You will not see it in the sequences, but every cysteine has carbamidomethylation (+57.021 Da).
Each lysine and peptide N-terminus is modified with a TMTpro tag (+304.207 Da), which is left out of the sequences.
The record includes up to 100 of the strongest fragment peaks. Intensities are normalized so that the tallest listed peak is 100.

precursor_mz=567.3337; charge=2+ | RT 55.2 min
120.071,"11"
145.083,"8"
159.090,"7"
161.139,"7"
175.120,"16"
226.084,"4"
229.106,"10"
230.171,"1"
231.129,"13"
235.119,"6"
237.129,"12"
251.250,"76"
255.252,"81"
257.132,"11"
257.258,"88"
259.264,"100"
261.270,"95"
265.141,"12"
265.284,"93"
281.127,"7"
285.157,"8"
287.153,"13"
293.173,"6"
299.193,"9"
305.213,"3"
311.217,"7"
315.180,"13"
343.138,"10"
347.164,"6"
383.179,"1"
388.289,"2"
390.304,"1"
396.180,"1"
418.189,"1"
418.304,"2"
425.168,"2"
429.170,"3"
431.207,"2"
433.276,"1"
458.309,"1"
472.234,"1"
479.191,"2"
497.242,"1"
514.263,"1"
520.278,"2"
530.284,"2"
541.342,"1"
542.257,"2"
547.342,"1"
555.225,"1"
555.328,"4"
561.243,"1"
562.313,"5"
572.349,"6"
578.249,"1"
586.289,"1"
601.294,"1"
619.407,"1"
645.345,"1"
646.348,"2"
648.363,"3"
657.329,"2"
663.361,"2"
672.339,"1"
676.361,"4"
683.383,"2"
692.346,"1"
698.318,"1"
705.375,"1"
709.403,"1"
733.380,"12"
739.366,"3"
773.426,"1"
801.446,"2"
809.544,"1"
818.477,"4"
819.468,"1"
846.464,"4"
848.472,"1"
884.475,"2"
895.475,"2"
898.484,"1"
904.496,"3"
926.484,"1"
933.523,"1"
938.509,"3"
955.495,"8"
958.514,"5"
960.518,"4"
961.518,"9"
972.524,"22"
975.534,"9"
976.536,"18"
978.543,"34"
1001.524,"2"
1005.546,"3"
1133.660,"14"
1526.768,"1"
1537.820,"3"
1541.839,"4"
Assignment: QENGILR
P(correct): 0.65
Other candidates: QENGLLR (prob. 0.25)
I/L variants: identical fragment masses.
Neutral mass: 1132.653 Da
Marked peaks, assuming the first: y1 at 175.120 | intact tag at 305.213 | b1 at 433.276 | y4 at 458.309 | y5-NH3 at 555.328 | b2 at 562.313 | y5 at 572.349 | a3 at 648.363 | b3 at 676.361 | y6-H2O at 683.383 | b4 at 733.380 | b5 at 846.464 | p at 1133.660

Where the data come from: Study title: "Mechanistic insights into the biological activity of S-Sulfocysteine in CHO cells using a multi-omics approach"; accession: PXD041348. Biological source: Cricetulus griseus. Sample details: run type: fraction series; strain: CHO-K1 GS; material: cells; extract: tryptic peptides, high pH reversed-phase fraction; fraction: fraction 2. The peptides come from proteins digested with trypsin. MS/MS acquired on timsTOF Pro.